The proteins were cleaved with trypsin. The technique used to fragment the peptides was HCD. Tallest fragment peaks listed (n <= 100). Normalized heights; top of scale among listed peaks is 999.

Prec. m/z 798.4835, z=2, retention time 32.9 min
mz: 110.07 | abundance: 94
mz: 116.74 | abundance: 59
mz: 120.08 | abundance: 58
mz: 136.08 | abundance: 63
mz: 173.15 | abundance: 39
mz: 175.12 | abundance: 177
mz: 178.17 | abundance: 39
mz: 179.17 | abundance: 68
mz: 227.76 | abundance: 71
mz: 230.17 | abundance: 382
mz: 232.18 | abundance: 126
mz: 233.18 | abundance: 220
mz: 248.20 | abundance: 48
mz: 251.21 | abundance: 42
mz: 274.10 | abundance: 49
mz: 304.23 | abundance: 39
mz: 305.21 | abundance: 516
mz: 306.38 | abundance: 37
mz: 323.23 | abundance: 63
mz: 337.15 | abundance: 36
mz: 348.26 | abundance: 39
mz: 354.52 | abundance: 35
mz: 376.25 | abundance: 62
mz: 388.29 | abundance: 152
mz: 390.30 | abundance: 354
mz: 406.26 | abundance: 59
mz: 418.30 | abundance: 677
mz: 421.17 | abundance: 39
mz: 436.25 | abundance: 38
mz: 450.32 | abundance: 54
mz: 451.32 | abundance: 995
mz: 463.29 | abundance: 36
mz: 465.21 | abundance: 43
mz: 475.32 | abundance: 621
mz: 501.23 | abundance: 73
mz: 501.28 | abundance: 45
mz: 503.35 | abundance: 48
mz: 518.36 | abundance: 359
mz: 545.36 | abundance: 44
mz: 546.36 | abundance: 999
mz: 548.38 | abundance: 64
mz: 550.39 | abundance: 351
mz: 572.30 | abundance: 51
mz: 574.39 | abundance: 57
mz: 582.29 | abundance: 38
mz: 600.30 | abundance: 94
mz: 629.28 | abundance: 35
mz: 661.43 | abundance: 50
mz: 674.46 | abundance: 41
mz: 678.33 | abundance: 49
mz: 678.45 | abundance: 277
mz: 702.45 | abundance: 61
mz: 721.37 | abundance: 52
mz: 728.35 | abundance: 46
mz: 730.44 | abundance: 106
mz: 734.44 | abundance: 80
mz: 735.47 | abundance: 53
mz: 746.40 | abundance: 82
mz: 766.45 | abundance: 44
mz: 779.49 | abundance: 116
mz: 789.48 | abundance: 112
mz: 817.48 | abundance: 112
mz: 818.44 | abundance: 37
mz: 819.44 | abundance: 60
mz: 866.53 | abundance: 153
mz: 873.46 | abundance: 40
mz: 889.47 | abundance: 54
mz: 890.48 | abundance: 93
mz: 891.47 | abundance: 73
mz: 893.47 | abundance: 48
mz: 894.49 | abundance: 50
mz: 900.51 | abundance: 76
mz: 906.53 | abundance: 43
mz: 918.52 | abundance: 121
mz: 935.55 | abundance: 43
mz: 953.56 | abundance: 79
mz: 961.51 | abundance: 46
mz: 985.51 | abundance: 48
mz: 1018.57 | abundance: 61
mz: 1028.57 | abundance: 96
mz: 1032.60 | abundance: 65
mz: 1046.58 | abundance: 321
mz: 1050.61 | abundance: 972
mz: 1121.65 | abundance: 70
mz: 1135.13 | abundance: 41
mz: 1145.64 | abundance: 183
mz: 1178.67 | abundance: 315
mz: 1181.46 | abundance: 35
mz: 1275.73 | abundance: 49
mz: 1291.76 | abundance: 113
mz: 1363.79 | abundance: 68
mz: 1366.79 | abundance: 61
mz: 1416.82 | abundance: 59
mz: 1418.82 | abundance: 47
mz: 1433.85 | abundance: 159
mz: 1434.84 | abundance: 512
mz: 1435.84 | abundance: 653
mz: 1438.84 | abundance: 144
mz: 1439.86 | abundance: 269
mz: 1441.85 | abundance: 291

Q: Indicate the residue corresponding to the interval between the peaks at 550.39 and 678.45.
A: Taking the difference yields 128.06, in agreement with glutamine (Q), residue mass 128.06.

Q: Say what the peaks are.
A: {"451.32": "y1 +K[TMTpro]", "550.39": "y2 +V", "678.45": "y3 +Q", "779.49": "y4 +T", "866.53": "y5 +S", "953.56": "y6 +S", "1050.61": "y7 +P", "1121.65": "y8 +A", "1178.67": "y9 +G", "418.30": "b1 +[TMTpro]-L", "475.32": "b2 +G", "546.36": "b3 +A", "730.44": "b5 +PS", "817.48": "b6 +S", "918.52": "b7 +T", "1046.58": "b8 +Q", "1145.64": "b9 +V", "935.55": "y6-H2O", "1032.60": "y7-H2O", "900.51": "b7-H2O", "1028.57": "b8-H2O", "390.30": "a1", "518.36": "a3", "702.45": "a5", "789.48": "parent-H2O++", "600.30": "internal-PSSTQV", "305.21": "whole tag"}

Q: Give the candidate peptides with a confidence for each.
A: [TMTpro]-LGAPSSTQVK[TMTpro]
How sure: confident